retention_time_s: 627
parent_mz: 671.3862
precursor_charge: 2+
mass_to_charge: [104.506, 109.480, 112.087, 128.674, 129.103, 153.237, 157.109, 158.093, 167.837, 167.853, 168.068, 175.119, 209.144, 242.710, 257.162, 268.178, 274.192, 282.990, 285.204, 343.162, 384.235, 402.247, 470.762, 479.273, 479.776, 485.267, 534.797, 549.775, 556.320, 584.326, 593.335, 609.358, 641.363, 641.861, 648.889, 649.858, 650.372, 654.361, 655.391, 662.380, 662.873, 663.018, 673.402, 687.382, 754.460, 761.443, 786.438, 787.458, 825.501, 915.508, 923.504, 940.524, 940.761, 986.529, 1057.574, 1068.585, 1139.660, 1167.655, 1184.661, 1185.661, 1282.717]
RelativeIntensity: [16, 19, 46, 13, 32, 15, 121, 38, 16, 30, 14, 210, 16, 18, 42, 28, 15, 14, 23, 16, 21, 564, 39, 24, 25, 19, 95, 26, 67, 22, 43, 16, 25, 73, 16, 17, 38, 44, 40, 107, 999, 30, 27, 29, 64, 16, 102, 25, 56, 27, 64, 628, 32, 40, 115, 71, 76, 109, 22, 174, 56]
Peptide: RKAAEVVADQVR, probability 99%
Monoisotopic mass: 1340.7524 Da | Explained intensity: 82% | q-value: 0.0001
Peak assignments:
112.087 immonium R-17
157.109 y1-18
158.093 y1-17
175.119 y1
257.162 y2-17
268.178 b2-17
274.192 y2
285.204 b2
343.162 internal DQV
384.235 y3-18
402.247 y3
470.762 b9^2
534.797 b10^2
556.320 b5
584.326 b11^2
593.335 y11^2
655.391 b6
662.380 precursor-18^2
662.873 precursor-17^2
687.382 y6
754.460 b7
825.501 b8
923.504 b9-17
940.524 b9
986.529 y9
1057.574 y10
1068.585 b10
1139.660 a11
1167.655 b11
1185.661 y11

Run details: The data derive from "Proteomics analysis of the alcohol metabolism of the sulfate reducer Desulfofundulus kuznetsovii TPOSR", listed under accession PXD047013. Species sampled: Desulfofundulus sp. TPOSR. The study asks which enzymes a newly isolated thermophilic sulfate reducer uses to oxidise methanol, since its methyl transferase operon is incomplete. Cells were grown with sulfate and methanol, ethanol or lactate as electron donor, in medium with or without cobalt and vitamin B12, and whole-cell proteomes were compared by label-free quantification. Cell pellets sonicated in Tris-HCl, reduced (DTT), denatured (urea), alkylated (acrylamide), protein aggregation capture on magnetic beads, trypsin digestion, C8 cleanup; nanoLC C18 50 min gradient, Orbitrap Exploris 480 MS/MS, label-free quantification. Conditions of this sample: strain: TPOSR (DSM 110707); genome: GCF_011393055.1; material: cells; treatment: lactate (20 mM) as electron donor; time: mid-exponential phase. enzyme=trypsin. Spectra were recorded on Orbitrap Exploris 480 using HCD fragmentation.